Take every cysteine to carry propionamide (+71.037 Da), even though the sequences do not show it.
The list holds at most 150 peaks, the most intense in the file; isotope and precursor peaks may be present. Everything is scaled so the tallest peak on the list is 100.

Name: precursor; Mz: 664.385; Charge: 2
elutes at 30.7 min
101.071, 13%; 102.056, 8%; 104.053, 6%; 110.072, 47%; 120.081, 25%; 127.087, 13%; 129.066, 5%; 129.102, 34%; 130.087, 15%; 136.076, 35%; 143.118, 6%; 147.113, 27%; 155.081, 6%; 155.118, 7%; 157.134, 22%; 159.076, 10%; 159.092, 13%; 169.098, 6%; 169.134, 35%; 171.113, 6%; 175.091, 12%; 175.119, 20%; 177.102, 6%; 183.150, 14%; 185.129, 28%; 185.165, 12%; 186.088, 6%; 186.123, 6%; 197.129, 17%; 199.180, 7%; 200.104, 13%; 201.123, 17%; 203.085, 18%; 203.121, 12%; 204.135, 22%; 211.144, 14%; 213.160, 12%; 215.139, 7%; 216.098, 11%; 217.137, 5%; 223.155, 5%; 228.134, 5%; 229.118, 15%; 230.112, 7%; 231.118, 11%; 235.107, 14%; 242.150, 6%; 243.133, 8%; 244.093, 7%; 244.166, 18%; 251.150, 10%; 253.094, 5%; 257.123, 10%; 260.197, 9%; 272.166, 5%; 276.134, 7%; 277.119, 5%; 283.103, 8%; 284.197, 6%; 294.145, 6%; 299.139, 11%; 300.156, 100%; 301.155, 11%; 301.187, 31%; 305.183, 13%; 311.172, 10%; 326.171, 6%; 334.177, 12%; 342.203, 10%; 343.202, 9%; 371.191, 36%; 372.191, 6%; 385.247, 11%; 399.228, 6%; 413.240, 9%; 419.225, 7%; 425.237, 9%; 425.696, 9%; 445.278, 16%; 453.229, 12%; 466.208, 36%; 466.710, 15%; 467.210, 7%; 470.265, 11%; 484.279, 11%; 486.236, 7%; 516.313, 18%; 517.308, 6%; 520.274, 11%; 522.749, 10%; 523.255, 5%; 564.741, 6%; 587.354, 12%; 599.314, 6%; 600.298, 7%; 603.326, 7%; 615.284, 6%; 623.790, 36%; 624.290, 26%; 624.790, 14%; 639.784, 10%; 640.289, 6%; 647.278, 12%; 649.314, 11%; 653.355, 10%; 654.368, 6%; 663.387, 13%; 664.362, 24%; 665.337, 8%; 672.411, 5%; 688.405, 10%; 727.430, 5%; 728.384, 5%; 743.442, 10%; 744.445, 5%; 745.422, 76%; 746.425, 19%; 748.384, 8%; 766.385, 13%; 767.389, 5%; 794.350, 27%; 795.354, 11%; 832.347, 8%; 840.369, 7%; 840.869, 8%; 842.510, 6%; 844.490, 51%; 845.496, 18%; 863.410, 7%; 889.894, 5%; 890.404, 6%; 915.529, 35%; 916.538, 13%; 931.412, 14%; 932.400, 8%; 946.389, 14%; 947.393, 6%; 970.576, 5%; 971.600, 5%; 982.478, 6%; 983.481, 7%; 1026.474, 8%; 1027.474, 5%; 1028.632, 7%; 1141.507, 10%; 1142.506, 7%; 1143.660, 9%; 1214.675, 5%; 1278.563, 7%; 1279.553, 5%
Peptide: IADLAVGTAAGQIK
Probability correct: 99%
Modifications: none; Theoretical neutral mass: 1326.7507 Da; Bond coverage: 12 of 13; Precursor neutral mass: 1326.755 Da; Specificity: one end was not made by the enzyme; Order not fixed by the main ion series: G11-Q12
Peak labels: 101.071 imm. Q; 129.102 y1-H2O+; 130.087 y1-NH3+; 147.113 y1+; 157.134 a2+; 185.129 b2+; 200.104 int(AAG); 228.134 int(AVG); 230.112 int(GTA); 257.123 int(AGQ); 260.197 y2+; 284.197 int(LAV); 300.156 b3+; 371.191 int(ADLA); 372.191 int(ADLA) iso1; 385.247 a4+; 399.228 int(DLAV); 413.240 b4+; 445.278 y4+; 484.279 b5+; 516.313 y5+; 587.354 y6+; 688.405 y7+; 745.422 y8+; 746.425 y8+ iso1; 844.490 y9+; 845.496 y9+ iso1; 915.529 y10+; 916.538 y10+ iso1; 1214.675 y13+

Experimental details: The proteins had been digested by trypsin. The instrument in this experiment was Q Exactive.